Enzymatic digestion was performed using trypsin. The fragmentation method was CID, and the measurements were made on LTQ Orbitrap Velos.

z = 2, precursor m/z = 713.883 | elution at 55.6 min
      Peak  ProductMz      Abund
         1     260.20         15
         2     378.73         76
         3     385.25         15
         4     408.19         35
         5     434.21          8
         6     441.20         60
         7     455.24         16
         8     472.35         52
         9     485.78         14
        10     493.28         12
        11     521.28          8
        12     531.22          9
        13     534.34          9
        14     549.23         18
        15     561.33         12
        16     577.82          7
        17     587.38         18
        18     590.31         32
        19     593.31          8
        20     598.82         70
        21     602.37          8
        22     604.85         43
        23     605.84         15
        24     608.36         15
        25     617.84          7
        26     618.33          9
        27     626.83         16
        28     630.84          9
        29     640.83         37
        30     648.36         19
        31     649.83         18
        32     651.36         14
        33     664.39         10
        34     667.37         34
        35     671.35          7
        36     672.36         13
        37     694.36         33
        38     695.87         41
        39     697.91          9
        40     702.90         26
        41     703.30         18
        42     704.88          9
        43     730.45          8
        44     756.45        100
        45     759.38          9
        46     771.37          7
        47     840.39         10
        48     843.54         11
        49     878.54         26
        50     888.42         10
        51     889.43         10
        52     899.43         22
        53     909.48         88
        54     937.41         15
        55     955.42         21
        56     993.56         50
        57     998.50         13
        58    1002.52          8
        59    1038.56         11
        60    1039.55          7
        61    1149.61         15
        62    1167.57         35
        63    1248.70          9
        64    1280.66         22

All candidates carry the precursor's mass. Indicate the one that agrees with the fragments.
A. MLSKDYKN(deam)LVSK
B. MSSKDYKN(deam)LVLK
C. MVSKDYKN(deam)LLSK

Option: B; peptide: MSSKDYKN(deam)LVLK.

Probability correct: 99%
Matched peaks:
  260.20 y2 +LK
  472.35 y4 +LV
  587.38 y5 +N(deam)
  878.54 y7 +YK
  993.56 y8 +D
  561.33 y9^2+ +K
  604.85 y10^2+ +S
  648.36 y11^2+ +S
  434.21 b4
  549.23 b5 +D
  840.39 b7 +YK
  955.42 b8 +N(deam)
  1167.57 b10 +LV
  1280.66 b11 +L
  640.83 b11^2+
  531.22 b5-H2O
  937.41 b8-H2O
  704.88 precursor-H2O^2+